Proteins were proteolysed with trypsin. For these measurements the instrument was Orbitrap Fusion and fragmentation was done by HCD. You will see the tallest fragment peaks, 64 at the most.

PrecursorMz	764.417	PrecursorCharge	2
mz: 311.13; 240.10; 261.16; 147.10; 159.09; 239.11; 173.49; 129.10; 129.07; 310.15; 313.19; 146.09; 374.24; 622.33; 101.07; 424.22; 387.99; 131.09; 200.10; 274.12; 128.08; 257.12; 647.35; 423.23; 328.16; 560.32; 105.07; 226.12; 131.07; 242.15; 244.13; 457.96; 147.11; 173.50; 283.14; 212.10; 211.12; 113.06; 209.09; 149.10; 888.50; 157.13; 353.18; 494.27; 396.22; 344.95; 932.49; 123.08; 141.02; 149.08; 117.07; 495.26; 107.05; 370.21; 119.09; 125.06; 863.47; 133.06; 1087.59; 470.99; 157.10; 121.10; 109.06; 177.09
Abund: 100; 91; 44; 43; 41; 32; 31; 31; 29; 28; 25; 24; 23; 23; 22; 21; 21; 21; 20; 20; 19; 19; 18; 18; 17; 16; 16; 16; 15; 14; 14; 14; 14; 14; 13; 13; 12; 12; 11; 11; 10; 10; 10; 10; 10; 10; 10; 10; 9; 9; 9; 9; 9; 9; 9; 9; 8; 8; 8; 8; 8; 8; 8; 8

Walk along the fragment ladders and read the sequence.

Precursor m/z 764.417, charge 2+, neutral mass 1526.819 Da.

Starting from water plus a proton (19.018), the y series reads from the C-terminus:
y1 147.11: +128.09 = K
y2 261.16: +114.05 = N
y3 374.24: +113.08 = L/I
y4 560.32: +186.08 = W
y5 647.35: +87.03 = S
y7 888.50: +241.15 = a gap, perhaps L/I + Q
y9 1087.59: +199.09 = a gap, perhaps A + Q
Between the last y ion and the whole peptide (MH+): 440.24 = a stretch that the mass alone does not identify

b ions read from the N-terminal end; the starting point is a proton (1.007):
b2 257.12: +256.11 = maybe Q + Q
b3 328.16: +71.04 = A

The complement of y 1087.59 lies 113.08 from b 328.16: L/I

Partial sequence: {256.11}AL{199.09}{241.15}SWLNK. L = Leu or Ile.

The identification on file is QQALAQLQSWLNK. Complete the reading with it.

QQ weighs 256.117, for the gap of 256.11.
AQ weighs 199.096, for the gap of 199.09.
LQ weighs 241.143, for the gap of 241.15.
The whole peptide comes to 1526.821 Da, against 1526.819 measured.

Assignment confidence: 99%
Annotated peaks: b(3)-17 at 311.13; b(2)-17 at 240.10; y(2) at 261.16; Imm-W at 159.09; b(2)-18 at 239.11; y(1)-18 at 129.10; b(3)-18 at 310.15; internal QAL at 313.19; y(3) at 374.24; b(6)-18 at 622.33; a(1) at 101.07; b(4)-17 at 424.22; internal QA at 200.10; internal SW at 274.12; b(2) at 257.12; y(5) at 647.35; b(4)-18 at 423.23; b(3) at 328.16; y(4) at 560.32; internal QL at 242.15; y(2)-17 at 244.13; y(1) at 147.11; y(7) at 888.50; b(5)-18 at 494.27; b(5)-17 at 495.26; internal QLQ at 370.21; b(8)-18 at 863.47; y(9) at 1087.59